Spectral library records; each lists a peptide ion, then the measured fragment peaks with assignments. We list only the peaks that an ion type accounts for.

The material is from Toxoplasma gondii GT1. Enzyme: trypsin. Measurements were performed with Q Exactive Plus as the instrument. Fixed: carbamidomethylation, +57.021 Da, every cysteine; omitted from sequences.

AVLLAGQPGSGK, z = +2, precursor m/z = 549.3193
{84.045, 9%} (immonium Q-NH3), {84.081, 25%} (immonium K-NH3), {86.097, 93%} (immonium L/I), {129.102, 29%} (y1-H2O), {130.086, 6%} (y1-NH3), {143.117, 42%} (a2), {147.113, 12%} (y1), {157.133, 9%} (internal LA-CO), {171.113, 68%} (b2), {185.129, 7%} (internal LA),
{199.180, 30%} (internal LL-CO), {202.082, 13%} (internal GSG), {227.175, 15%} (internal LL), {242.149, 6%} (internal LAG), {284.197, 57%} (b3), {298.211, 6%} (internal LLA), {355.233, 6%} (internal LLAG), {397.280, 7%} (b4), {427.231, 10%} (y5-H2O), {445.240, 100%} (y5),
{630.319, 33%} (y7), {701.356, 71%} (y8), {814.440, 30%} (y9), {927.527, 11%} (y10)
Certainty: high, 99%

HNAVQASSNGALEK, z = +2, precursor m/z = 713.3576
{110.072, 100%} (immonium H), {129.102, 15%} (y1-H2O), {147.113, 10%} (y1), {235.082, 16%} (b2-NH3), {252.110, 62%} (b2), {305.135, 19%} (b3-H2O), {323.146, 19%} (b3), {422.213, 37%} (b4), {483.722, 10%} (b10 2+), {805.402, 15%} (y8),
{876.432, 16%} (y9), {1004.493, 10%} (y10), {1174.597, 14%} (y12)
Certainty: high, 99%

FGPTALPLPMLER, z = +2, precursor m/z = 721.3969
{120.080, 12%} (immonium F), {171.112, 3%} (internal PT-CO), {175.118, 7%} (y1), {181.096, 4%} (internal PT-H2O), {199.107, 3%} (internal PT), {238.117, 9%} (internal GPT-H2O), {252.133, 5%} (internal PTA-H2O), {256.126, 3%} (internal GPT), {270.143, 8%} (internal PTA), {327.164, 3%} (internal GPTA),
{383.229, 3%} (internal PTAL), {385.184, 6%} (b4-H2O), {446.238, 3%} (a5), {456.222, 8%} (b5-H2O), {474.232, 6%} (b5), {559.321, 4%} (a6), {569.307, 6%} (b6-H2O), {587.316, 3%} (b6), {628.309, 3%} (y5-NH3), {645.336, 8%} (y5),
{855.471, 100%} (y7), {968.554, 22%} (y8), {1039.594, 8%} (y9), {1140.640, 4%} (y10)
Certainty: high, 99%

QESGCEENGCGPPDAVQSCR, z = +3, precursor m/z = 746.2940
{155.081, 8%} (internal GP), {175.118, 25%} (y1), {241.082, 9%} (b2-NH3), {422.181, 31%} (y3), {466.715, 8%} (y8 2+), {515.242, 100%} (y9 2+), {543.750, 8%} (y10 2+), {545.169, 9%} (b5-NH3), {550.241, 41%} (y4), {562.196, 10%} (b5),
{649.306, 12%} (y5), {673.220, 9%} (b6-H2O), {691.228, 8%} (b6), {720.347, 37%} (y6), {835.374, 10%} (y7), {932.425, 92%} (y8), {1029.475, 43%} (y9), {1086.499, 36%} (y10)
Certainty: high, 99%